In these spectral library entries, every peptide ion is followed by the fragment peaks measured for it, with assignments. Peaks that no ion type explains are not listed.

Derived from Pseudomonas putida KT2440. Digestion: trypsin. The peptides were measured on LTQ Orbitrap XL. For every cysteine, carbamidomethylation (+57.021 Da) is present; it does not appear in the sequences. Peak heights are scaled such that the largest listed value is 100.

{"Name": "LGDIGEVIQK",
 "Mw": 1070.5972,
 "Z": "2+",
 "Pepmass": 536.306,
 "masses": [86.097, 129.103, 143.118, 147.112, 171.113, 257.160, 258.144, 275.171, 286.139, 371.230, 388.253, 399.223, 487.325, 616.369, 673.385, 786.469, 901.505, 958.517],
 "heights": [100, 1, 8, 9, 21, 3, 8, 11, 67, 13, 7, 5, 7, 3, 45, 11, 7, 22],
 "ann": ["imm. L/I", "y1-H2O", "a2", "y1", "b2", "y2-H2O", "a3", "y2", "b3", "y3-NH3", "y3", "b4", "y4", "y5", "y6", "y7", "y8", "y9"]}
Confidence: confident, 99%

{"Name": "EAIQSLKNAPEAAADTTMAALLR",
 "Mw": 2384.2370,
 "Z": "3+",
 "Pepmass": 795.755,
 "masses": [175.119, 185.129, 201.086, 227.104, 242.150, 298.140, 472.323, 543.363, 591.313, 674.404, 775.452, 876.498, 955.519, 991.524, 1062.562, 1133.602],
 "heights": [32, 6, 38, 24, 6, 36, 13, 45, 7, 63, 58, 61, 50, 100, 93, 42],
 "ann": ["y1", "internal AI", "b2", "internal PE", "internal IQ", "internal APE", "y4", "y5", "b11^2+", "y6", "y7", "y8", "b9", "y9", "y10", "y11"]}
Confidence: confident, 99%